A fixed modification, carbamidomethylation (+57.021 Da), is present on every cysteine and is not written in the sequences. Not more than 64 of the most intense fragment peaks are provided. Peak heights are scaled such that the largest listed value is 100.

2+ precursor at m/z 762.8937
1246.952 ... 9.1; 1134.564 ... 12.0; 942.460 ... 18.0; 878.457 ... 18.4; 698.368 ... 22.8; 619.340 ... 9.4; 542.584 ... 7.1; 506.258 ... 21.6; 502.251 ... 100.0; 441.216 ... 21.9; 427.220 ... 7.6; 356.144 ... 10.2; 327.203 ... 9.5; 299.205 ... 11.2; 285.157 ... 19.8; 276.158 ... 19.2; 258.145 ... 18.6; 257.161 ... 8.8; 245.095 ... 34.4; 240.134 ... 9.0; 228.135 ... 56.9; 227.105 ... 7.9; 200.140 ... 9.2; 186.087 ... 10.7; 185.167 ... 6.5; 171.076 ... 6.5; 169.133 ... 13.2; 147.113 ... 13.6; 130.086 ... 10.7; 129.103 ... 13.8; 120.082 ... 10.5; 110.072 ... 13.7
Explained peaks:
ion	m/z
y1	147.113
y2	276.158
y4	502.251
y6	698.368
y8	942.460
b3	228.135
b4	327.203
y1-H2O	129.103
y1-NH3	130.086
y2-H2O	258.145
y8-CH4SO	878.457
a3	200.140
int(GQ)	186.087
int(PE)	227.105
int(PM[Oxidation])	245.095
int(VGQ)	285.157
int(PEE)	356.144
int(PM[Oxidation]PV)	441.216
Peptide call: GGLVGQAPM[Oxidation]PVPEEK
Probability: 99%
Alternative assignments: n/a
Modifications: oxidation on M9
Theoretical neutral mass: 1523.7654 Da
Matched intensity: 74%
Bond coverage: 7 of 14
Neutral mass: 1523.773 Da
Order not shown by the fragments: G1-L3, G5-A7, P8-M9, P10-V11, P12-E13

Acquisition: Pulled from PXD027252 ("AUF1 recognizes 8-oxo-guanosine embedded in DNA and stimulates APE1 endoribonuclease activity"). Species sampled: Homo sapiens. The proteins had been digested by trypsin. Fragmentation by HCD; spectra measured on Q Exactive.